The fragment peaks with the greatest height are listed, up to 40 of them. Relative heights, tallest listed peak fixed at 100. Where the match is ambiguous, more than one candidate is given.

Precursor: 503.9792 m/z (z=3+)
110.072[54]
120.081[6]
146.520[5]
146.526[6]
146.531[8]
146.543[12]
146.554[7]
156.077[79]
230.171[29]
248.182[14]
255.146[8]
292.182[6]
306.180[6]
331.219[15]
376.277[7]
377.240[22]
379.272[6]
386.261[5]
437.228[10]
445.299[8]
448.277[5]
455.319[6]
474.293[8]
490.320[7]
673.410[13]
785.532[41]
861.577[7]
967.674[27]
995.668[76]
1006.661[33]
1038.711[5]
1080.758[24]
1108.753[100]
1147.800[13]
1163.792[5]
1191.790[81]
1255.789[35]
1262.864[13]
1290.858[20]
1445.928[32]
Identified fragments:
- immonium H, 110.072
- y1+, 156.077
- whole tag, 230.171
- y2+, 255.146
- b1+, 331.219
- int. PK[TMT6plex], 455.319
- b3+, 785.532
- a5+, 967.674
- b5+, 995.668
- a6+, 1080.758
- b6+, 1108.753
- b7-CH4SO+, 1191.790
- b7+, 1255.789
- b8-CH4SO+, 1290.858
Peptide call: [TMT6plex]-TPK[TMT6plex]PLLM[Oxidation]VH
Confidence: 99%
Alternative assignments: -
Modifications: a TMT 6/10/11-plex tag on the N-terminus, a TMT 6/10/11-plex tag on K3 and oxidation on M7 | Calculated monoisotopic mass: 1508.9155 Da | Error: +0.2 ppm | Cleavages seen: 6 of 8 | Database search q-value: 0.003 | Source protein: Epoxide hydrolase 1 (Ephx1, Q9D379) | Protein positions: 140-148 | Taxon: Mus musculus | Observed mass: 1508.916 Da | Specificity: one end was not made by the enzyme | Stretches of unproven order: P2-K3, P4-L5

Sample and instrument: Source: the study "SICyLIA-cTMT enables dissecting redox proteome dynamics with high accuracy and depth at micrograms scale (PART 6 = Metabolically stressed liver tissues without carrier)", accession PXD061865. Organism: Mus musculus. The sample: strain: C57BL/6J background; material: liver; tmt channels: wild type and ob/ob mouse livers. For digestion, trypsin was used. Mass spectrometer: Orbitrap Fusion Lumos. The software merged each recognised isotope cluster into one peak at charge 1.